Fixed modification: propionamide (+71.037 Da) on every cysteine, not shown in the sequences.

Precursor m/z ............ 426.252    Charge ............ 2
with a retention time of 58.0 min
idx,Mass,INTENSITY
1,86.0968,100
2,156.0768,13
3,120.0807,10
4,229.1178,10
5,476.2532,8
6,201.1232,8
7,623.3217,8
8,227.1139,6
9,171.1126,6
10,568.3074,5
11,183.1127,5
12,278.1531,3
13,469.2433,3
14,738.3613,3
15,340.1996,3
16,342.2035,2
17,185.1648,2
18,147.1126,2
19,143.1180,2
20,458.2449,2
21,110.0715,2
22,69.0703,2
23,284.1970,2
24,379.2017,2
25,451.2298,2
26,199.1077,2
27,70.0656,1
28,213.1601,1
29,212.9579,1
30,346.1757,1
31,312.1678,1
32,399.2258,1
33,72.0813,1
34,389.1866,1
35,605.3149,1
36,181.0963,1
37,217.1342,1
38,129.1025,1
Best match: IGIVELAH (prob. 0.99)
Monoisotopic mass: 850.4913 Da; Bond coverage: 6 of 7; Protein match: Calbindin (CALB1, P04467); Measured neutral mass: 850.489 Da; Order not fixed by the main ion series: I1-G2
Assignments: imm L/I 86.0968, y1 156.0768, int. VE 229.1178, int. VE-CO 201.1232, y2 227.1139, b2 171.1126, y5 568.3074, y4 469.2433, y3 340.1996, int. IVE 342.2035, int. IV-CO 185.1648, a2 143.1180, imm H 110.0715, b3 284.1970, y4-H2O 451.2298, int. IV 213.1601, int. GIVE 399.2258, imm V 72.0813

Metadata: Sample: Bos taurus. Sample details: strain: German Holstein; material: kidney cortex and medulla; medium: total mixed ration, 15% crude protein. The protein sample was treated with trypsin for digestion. These spectra were measured on Q Exactive HF.